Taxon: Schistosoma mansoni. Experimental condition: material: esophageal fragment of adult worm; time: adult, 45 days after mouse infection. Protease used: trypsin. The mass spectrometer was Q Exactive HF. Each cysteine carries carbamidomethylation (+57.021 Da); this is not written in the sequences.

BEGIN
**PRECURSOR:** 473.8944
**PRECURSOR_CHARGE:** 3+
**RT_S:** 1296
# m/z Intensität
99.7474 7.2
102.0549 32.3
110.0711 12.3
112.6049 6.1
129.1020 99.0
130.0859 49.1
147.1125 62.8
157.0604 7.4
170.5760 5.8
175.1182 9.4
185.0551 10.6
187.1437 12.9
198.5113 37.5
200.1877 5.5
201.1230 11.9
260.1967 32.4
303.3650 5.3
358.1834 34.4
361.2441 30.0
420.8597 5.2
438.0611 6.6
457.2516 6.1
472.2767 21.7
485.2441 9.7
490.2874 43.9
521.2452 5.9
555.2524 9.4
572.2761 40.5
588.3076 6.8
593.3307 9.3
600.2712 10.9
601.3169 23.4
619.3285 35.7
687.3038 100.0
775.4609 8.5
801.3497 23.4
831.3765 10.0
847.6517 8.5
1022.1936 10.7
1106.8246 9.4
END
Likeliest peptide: SNRVDDNEETLK (very high)
Modifications: none; Molecular formula: C56H94N18O25; Calculated monoisotopic mass: 1418.6638 Da; Matched intensity: 77%; Bond coverage: 9 of 11; Precursor neutral mass: 1418.661 Da; Residues the ladder does not order: S1-R3
Assignments: imm(E) = 102.0549 | y1-18 = 129.1020 | y1-17 = 130.0859 | y1 = 147.1125 | b2-17 = 185.0551 | y2 = 260.1967 | b3 = 358.1834 | y3 = 361.2441 | b4 = 457.2516 | y4-18 = 472.2767 | int(NRVD) = 485.2441 | y4 = 490.2874 | b5-17 = 555.2524 | b5 = 572.2761 | y5-18 = 601.3169 | y5 = 619.3285 | b6 = 687.3038 | b7 = 801.3497 | y7-17 = 831.3765